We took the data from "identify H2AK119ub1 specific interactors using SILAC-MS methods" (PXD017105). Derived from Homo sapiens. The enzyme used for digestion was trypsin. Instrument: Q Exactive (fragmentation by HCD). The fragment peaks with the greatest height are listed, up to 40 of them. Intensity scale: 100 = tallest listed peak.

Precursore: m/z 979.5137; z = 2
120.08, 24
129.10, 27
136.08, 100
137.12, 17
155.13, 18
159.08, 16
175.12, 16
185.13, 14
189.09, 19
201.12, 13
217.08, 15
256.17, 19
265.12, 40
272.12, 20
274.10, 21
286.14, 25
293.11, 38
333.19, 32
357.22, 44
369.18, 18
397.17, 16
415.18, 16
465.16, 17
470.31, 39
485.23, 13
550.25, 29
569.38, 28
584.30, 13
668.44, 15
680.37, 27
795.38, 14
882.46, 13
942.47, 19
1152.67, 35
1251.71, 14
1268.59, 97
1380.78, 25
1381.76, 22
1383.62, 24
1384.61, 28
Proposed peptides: {"YEDGIEVNQEIVVITTK[Label:13C(6)15N(2)]": "99%"}
Modifications: a heavy SILAC label on K17; Elemental formula: C80[13C]6H140N18[15N]2O31; Precursor mass error: -0.4 ppm; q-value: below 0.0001; Source protein: H/ACA ribonucleoprotein complex subunit DKC1 (DKC1, O60832); Location: 323-339; Order taken from the database: Y1-E2, D3-G4, E6-V7, N8-I11
What each peak is:
ion	m/z
immonium Y	136.08
y3	357.22
a2	265.12
y4	470.31
b2	293.11
y10	1152.67
y5	569.38
y12	1380.78
DGI internal	286.14
y2	256.17
y1	155.13
y1-H2O	137.12
b4	465.16
EDGI internal	415.18
y6	668.44
NQEI internal	485.23